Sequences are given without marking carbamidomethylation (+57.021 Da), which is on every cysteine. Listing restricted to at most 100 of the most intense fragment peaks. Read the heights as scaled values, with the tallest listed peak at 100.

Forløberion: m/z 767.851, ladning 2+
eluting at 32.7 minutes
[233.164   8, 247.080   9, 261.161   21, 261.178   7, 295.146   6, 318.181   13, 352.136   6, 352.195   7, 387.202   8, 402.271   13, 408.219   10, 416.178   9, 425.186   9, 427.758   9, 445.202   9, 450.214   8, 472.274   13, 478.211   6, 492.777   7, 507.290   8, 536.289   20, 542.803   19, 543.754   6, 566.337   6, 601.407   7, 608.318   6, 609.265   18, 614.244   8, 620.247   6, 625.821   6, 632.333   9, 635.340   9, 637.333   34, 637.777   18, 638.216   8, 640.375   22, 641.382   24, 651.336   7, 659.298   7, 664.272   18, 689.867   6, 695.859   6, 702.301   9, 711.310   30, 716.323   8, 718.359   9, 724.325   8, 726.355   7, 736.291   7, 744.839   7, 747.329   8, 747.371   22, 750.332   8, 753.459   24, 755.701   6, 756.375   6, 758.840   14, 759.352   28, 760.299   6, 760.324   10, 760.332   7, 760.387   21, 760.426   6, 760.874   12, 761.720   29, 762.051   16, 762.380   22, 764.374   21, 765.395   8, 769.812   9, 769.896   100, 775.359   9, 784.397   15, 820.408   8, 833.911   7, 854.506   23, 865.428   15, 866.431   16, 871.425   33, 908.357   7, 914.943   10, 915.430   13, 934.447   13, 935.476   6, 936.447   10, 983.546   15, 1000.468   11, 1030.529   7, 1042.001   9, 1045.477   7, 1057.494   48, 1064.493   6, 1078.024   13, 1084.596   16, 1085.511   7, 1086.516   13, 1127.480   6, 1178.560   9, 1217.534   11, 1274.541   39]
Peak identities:
408.22 → y(3) +FNK
536.29 → y(4) +Q
637.33 → y(5) +T
784.40 → y(6) +F
871.43 → y(7) +S
1000.47 → y(8) +E
1057.49 → y(9) +G
1217.53 → y(10) +C
609.27 → y(10)++
637.78 → y(11)++ +G
711.31 → y(12)++ +F
261.16 → b(2) +IF
318.18 → b(3) +G
478.21 → b(4) +C
664.27 → b(6) +GE
1127.48 → b(10)
1274.54 → b(11) +F
702.30 → y(12)-H2O++
233.16 → a(2)
450.21 → a(4)
758.84 → precursor-H2O++
759.35 → precursor-NH3++
Candidates, best first: {"IFGCGESFTQFNK": 0.99}
PTMs: only the fixed ones; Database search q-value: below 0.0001; Observed mass: 1533.687 Da; Order taken from the database: N12-K13
Apparently also in the isolation window: KTEIYETYGMTETITHIAAK, 3+, precursor 767.38. Ions: y(4) 402.27, b(4) 472.27, b(5) 635.34, y(6) 640.38, y(7) 753.46, y(8) 854.51, b(7) 865.43, y(9) 983.55, y(10) 1084.60, b(9) 1085.51

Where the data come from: The sample originates from Flavobacterium sp. F52. Sample details: strain: DSM2064 (UW101); material: whole cells; medium: minimal A medium with xyloglucan. Digestion protease: trypsin. Spectra from Orbitrap Fusion.